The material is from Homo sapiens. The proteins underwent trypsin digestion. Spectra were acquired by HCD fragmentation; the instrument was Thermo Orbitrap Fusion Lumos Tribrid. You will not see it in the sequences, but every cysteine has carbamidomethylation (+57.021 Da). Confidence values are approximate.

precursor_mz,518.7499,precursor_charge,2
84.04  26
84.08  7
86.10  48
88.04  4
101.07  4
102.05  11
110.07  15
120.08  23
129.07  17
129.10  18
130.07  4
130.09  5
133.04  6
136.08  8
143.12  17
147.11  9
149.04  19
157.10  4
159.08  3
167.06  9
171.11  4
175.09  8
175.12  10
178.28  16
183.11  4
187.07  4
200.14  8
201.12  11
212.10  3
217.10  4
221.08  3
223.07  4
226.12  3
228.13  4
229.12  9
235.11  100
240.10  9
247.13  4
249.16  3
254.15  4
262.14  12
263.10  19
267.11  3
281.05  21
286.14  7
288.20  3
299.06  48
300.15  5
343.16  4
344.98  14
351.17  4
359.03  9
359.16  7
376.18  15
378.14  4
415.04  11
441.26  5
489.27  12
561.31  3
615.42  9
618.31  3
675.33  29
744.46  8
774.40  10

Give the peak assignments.
84.04 (E-H2O immonium), 84.08 (K-NH3 immonium), 86.10 (L/I immonium), 88.04 (a1), 102.05 (E immonium), 120.08 (F immonium), 129.10 (y1-H2O), 130.09 (y1-NH3), 147.11 (y1), 157.10 (VG internal), 159.08 (GE-CO internal), 187.07 (GE internal), 200.14 (LN-CO internal), 228.13 (LN internal), 235.11 (a2), 262.14 (y2), 263.10 (b2), 286.14 (VGE internal), 300.15 (GEL internal), 343.16 (LND internal), 359.16 (y3-NH3), 376.18 (y3), 489.27 (y4), 618.31 (y5), 675.33 (y6), 774.40 (y7)

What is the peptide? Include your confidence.
DFVGELNDK (very strong, 99%)

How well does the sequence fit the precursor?
By calculation the m/z is 518.7509, which means an error of -2.0 ppm.

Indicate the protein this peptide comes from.
Puromycin-sensitive aminopeptidase-like protein (NPEPPSL1, A6NEC2), residues 147 to 155 (not unique: other genes encoding it, 1).